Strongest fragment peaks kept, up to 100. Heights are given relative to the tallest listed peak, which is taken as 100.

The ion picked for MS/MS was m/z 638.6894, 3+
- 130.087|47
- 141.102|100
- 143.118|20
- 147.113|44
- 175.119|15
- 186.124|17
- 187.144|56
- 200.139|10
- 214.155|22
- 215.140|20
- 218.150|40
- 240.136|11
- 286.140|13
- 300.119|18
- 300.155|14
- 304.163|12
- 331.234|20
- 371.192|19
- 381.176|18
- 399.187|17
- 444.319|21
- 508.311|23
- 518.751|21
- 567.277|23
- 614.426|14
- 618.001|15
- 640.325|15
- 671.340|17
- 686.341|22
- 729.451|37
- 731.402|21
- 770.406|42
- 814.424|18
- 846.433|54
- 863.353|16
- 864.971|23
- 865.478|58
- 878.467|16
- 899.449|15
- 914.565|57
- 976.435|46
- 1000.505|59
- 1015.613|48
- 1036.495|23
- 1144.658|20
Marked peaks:
147.113  y1
218.150  y2
331.234  y3
444.319  y4
614.426  y6
729.451  y7
914.565  y9
1015.613  y10
508.311  y10^2+
1144.658  y11
864.971  y17^2+
186.124  b1
671.340  b6
770.406  b7
899.449  b8
1000.505  b9
686.341  b13^2+
130.087  y1-17
200.139  y2-18
381.176  b3-17
567.277  b5-17
286.140  internal DAV
300.119  internal PDS
399.187  internal PDSV
Shortlist:
* (cam)-KPDSVSVETGKDAVILAK [85%]
PTMs: carbamidomethylation on the N-terminus | Precursor mass error: -0.3 ppm | Intensity explained: 53% | Cleavages seen: 12 of 17 | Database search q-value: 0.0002 | Observed mass: 1913.046 Da | Residues whose order the peaks leave open: P2-S6, G10-K11

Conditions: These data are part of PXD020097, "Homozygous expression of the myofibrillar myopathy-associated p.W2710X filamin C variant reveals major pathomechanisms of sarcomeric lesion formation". This sample is of Mus musculus origin. Sample details: material: soleus muscle fiber sarcoplasm, laser-microdissected; extract: tryptic digest. enzyme=trypsin. The peptides were measured on Q Exactive.